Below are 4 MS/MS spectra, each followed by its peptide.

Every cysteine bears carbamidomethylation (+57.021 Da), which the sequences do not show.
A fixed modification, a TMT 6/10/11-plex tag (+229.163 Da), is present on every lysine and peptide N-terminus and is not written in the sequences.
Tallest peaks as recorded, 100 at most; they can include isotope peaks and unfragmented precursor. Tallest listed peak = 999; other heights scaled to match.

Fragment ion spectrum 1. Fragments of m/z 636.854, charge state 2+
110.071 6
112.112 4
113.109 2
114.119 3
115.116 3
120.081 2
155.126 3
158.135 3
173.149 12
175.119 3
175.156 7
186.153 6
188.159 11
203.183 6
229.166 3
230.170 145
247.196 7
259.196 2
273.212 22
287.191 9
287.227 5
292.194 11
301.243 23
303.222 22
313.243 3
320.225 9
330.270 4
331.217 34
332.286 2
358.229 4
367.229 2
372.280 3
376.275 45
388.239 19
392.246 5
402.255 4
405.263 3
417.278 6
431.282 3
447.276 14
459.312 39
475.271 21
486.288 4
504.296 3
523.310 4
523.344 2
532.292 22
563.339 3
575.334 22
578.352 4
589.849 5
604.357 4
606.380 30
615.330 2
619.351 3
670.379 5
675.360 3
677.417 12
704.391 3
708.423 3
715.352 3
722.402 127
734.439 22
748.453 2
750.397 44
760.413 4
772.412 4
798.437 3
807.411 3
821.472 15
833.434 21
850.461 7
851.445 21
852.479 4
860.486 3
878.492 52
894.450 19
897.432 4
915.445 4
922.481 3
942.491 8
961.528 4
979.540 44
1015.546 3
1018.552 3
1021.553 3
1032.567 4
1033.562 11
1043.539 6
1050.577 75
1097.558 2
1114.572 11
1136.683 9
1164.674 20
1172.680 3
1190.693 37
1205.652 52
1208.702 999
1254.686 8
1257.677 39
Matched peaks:
mz,ion
120.081,imm(F)
230.170,intact tag
303.222,a1
331.217,b1
376.275,y1
388.239,b2
447.276,a3
459.312,y2-CH4SO
475.271,b3
504.296,a4
523.310,y2
532.292,b4
606.380,y3-CH4SO
670.379,y3
677.417,y4-CH4SO
722.402,a6
734.439,y5-CH4SO
750.397,b6
798.437,y5
821.472,y6-CH4SO
833.434,b7-CH4SO
878.492,y7-CH4SO
897.432,b7
942.491,y7
Putative IDs:
1. TGSGAFM[Oxidation]K | fairly confident
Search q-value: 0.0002 | Order not shown by the fragments: none

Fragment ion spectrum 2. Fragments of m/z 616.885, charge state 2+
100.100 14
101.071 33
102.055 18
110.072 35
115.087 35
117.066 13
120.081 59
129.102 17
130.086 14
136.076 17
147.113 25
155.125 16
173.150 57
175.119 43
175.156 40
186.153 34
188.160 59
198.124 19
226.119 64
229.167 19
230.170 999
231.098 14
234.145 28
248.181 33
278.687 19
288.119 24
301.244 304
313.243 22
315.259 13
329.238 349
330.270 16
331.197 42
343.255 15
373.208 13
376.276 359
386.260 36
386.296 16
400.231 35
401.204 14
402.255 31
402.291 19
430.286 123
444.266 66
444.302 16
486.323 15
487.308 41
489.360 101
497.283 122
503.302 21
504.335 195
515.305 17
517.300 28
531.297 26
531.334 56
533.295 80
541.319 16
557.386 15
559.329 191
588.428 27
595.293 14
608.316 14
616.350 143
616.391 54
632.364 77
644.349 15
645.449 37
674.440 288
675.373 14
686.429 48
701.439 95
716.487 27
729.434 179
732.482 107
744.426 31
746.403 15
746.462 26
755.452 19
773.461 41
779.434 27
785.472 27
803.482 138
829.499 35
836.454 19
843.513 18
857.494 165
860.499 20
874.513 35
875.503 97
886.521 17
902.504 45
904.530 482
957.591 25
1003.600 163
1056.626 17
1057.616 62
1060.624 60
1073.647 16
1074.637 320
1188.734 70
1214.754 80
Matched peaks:
mz,ion
101.071,imm(Q)
102.055,imm(E)
230.170,intact tag
231.098,internal-TE
288.119,internal-TEG
301.244,a1
329.238,b1
376.276,y1
401.204,internal-TEGL
402.291,a2
430.286,b2
486.323,y2-H2O
487.308,y2-NH3
504.335,y2
531.334,a3
541.319,b3-H2O
559.329,b3
674.440,y4
701.439,a5
729.434,b5
785.472,y5-H2O
803.482,y5
829.499,a6
857.494,b6
886.521,y6-H2O
904.530,y6
Putative IDs:
1. VTEGLQK | fairly confident
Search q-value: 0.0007 | Order not shown by the fragments: G4-L5

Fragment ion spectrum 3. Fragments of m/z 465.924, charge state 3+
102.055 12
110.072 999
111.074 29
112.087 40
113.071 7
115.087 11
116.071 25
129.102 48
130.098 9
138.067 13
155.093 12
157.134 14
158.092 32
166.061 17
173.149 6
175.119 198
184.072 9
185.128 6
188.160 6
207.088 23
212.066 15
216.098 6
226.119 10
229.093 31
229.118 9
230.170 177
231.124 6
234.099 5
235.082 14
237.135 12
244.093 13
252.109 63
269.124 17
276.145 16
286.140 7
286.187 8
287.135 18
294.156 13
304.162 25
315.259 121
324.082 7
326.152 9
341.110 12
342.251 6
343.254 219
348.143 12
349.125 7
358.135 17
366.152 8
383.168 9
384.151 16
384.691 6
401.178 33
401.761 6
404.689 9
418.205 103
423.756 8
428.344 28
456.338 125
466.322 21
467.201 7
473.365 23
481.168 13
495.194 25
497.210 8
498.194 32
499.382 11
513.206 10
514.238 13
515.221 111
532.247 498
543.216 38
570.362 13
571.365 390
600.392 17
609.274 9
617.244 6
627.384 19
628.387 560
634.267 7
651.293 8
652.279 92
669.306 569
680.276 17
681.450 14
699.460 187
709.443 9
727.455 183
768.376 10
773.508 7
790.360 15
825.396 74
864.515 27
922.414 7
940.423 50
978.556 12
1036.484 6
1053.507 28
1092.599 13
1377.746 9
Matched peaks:
mz,ion
102.055,imm(E)
110.072,imm(H)
111.074,imm(H) isotope
112.087,imm(R-NH3)
158.092,y1-NH3
175.119,y1
216.098,internal-NE-CO
229.093,internal-NN
229.118,internal-ID
230.170,intact tag
237.135,internal-VH
244.093,internal-NE
252.109,internal-HN
286.140,internal-IDG
287.135,y2-NH3
294.156,internal-GVH
304.162,y2
315.259,a1
326.152,y5-H2O++
343.254,b1
358.135,internal-NNE
366.152,internal-HNN
384.691,y6++
401.178,y3-NH3
404.689,y7-NH3++
418.205,y3
423.756,b6-H2O++
428.344,a2
456.338,b2
495.194,internal-HNNE
514.238,y4-H2O
515.221,y4-NH3
532.247,y4
571.365,b3
600.392,a4
628.387,b4
651.293,y5-H2O
652.279,y5-NH3
669.306,y5
699.460,a5
709.443,b5-H2O
727.455,b5
768.376,y6
825.396,y7
864.515,b6
922.414,y8-H2O
940.423,y8
978.556,b7
1036.484,y9-NH3
1053.507,y9
1092.599,b8
Putative IDs:
1. IIDGVHNNER | confident
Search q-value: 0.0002 | Order not shown by the fragments: none

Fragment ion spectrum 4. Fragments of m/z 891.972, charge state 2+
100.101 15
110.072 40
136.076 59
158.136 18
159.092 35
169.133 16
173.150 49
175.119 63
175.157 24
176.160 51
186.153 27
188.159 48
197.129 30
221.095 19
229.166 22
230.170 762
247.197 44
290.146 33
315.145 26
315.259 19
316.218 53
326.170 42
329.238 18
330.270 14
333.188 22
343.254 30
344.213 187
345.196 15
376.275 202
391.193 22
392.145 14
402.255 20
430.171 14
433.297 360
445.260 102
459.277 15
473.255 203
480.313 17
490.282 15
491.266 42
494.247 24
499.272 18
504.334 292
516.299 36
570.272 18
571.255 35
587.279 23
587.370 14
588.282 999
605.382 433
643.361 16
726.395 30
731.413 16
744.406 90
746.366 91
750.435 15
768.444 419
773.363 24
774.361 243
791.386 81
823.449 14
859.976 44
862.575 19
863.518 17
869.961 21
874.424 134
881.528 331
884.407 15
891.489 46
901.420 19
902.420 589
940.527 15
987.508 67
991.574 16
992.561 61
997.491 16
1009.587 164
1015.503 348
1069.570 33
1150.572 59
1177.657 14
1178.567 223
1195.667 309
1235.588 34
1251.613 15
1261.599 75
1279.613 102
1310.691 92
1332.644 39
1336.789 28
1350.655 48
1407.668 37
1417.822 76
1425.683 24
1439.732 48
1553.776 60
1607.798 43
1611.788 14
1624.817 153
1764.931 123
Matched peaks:
mz,ion
136.076,imm(Y)
159.092,imm(W)
230.170,intact tag
315.145,internal-WQ
316.218,a1
344.213,b1
376.275,y1
430.171,internal-DWQ
433.297,y2
445.260,a2
473.255,b2
504.334,y3
570.272,b3-H2O
571.255,b3-NH3
587.370,y4-H2O
588.282,b3
605.382,y4
746.366,a4
750.435,y5-H2O
768.444,y5
774.361,b4
863.518,y6-H2O
874.424,a5
881.528,y6
884.407,b5-H2O
902.420,b5
987.508,a6
991.574,y7-H2O
992.561,y7-NH3
997.491,b6-H2O
1009.587,y7
1015.503,b6
1150.572,a7
1177.657,y8-H2O
1178.567,b7
1195.667,y8
1251.613,a8
1261.599,b8-H2O
1279.613,b8
1310.691,y9
1332.644,b9-H2O
1350.655,b9
1407.668,b10
1439.732,y10
Putative IDs:
1. NEDWQLYTAGK | confident
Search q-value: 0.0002 | Order not shown by the fragments: none

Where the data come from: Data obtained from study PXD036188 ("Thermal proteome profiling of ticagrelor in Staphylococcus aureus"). In terms of species, the sample is from Staphylococcus aureus. Digest: trypsin. Instrument of acquisition: Q Exactive.